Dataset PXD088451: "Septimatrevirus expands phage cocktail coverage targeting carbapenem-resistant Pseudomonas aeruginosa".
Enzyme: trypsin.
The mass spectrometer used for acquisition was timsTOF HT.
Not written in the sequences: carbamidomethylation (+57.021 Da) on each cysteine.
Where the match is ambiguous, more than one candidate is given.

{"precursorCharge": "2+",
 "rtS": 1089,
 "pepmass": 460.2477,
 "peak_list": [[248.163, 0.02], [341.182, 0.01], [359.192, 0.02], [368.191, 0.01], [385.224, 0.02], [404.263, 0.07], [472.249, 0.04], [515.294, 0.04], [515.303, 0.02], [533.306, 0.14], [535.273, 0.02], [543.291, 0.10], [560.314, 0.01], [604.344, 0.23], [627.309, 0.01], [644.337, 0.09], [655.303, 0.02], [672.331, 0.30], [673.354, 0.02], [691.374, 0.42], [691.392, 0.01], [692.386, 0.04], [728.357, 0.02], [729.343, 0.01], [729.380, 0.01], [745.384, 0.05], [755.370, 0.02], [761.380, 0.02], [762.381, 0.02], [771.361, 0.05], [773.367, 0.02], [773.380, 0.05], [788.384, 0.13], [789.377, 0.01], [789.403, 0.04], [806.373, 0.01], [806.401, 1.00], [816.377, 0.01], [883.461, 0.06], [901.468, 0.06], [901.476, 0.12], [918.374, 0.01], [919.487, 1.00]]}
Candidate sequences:
1. LN(+0.98)SAETKR | firm, 99%
Theoretical neutral mass: 918.4771 Da
Explained intensity: 71%
Bond coverage: 6 of 7
Protein: Capsid and scaffold protein (A0A6M4B771)
Location: 173-180
Measured neutral mass: 918.481 Da
Order not shown by the fragments: T6-K7
Identified fragments:
int. ETK-18: 341.182
int. ETK: 359.192
y3: 404.263
y4-18: 515.294
y4: 533.306
y5: 604.344
y6: 691.374
b7-17: 728.357
b7: 745.384
y7-18: 788.384
y7-17: 789.377
y7: 806.401
parent: 919.487